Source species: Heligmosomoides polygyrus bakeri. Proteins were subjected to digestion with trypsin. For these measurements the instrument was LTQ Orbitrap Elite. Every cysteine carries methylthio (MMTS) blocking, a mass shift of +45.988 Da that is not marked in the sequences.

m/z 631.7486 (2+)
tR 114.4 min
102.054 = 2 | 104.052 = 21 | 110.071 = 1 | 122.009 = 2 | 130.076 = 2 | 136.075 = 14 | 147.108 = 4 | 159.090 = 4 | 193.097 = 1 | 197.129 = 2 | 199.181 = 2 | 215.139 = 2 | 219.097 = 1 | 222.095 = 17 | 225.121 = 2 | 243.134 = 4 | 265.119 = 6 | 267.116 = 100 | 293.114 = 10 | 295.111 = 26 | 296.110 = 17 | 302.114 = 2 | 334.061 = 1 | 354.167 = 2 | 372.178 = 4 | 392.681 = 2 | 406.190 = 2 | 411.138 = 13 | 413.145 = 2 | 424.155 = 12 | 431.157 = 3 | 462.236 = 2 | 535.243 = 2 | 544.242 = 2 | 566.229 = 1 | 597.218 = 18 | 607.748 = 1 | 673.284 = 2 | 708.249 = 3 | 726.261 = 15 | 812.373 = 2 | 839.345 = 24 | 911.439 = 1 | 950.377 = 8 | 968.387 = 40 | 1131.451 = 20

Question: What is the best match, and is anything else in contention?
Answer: MYELEWDCK, confident

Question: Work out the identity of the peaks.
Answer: 296.110: y2, 411.138: y3, 597.218: y4, 726.261: y5, 839.345: y6, 968.387: y7, 1131.451: y8, 566.229: y8++, 295.111: b2, 424.155: b3, 708.249: y5-H2O, 950.377: y7-H2O, 267.116: a2, 215.139: int EL-CO, 243.134: int EL, 265.119: int YE-CO, 293.114: int YE, 302.114: int WD, 354.167: int ELE-H2O, 372.178: int ELE, 413.145: int EWD-H2O, 431.157: int EWD, 535.243: int YELE, 544.242: int LEWD, 102.054: Imm-E, 104.052: Imm-M, 136.075: Imm-Y, 159.090: Imm-W